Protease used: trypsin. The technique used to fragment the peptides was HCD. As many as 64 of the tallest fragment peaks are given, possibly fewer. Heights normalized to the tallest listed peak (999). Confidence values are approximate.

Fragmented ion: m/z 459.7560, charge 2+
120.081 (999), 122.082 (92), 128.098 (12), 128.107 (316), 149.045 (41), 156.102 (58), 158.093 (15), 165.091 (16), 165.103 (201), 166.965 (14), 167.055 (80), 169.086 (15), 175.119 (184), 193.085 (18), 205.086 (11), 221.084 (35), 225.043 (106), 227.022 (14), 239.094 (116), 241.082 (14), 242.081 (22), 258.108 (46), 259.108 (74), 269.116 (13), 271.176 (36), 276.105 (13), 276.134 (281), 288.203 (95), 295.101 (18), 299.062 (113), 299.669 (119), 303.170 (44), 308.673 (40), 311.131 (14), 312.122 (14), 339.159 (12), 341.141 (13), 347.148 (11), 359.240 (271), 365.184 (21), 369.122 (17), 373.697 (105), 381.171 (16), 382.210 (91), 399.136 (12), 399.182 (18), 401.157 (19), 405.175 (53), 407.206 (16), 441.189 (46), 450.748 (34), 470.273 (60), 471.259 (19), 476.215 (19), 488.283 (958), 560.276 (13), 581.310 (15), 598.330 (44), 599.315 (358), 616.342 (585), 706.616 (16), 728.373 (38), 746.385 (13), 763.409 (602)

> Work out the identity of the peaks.
175.119 -> y1 +R; 288.203 -> y2 +L; 359.240 -> y3 +A; 488.283 -> y4 +E; 616.342 -> y5 +Q; 308.673 -> y5^2; 763.409 -> y6 +F; 382.210 -> y6^2; 156.102 -> b1 +[Acetyl]-I; 303.170 -> b2 +F; 560.276 -> b4 +QE; 158.093 -> y1-NH3; 271.176 -> y2-NH3; 470.273 -> y4-H2O; 471.259 -> y4-NH3; 598.330 -> y5-H2O; 599.315 -> y5-NH3; 299.669 -> y5-H2O^2; 746.385 -> y6-NH3; 373.697 -> y6-NH3^2; 128.107 -> a1; 450.748 -> p-H2O^2; 258.108 -> int(QE); 276.134 -> int(FQ); 405.175 -> int(FQE); 476.215 -> int(FQEA); 120.081 -> imm F

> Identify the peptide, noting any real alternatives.
[Acetyl]-IFQEALR
Reliability: confident, 99%

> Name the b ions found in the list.
b1, b2 and b4.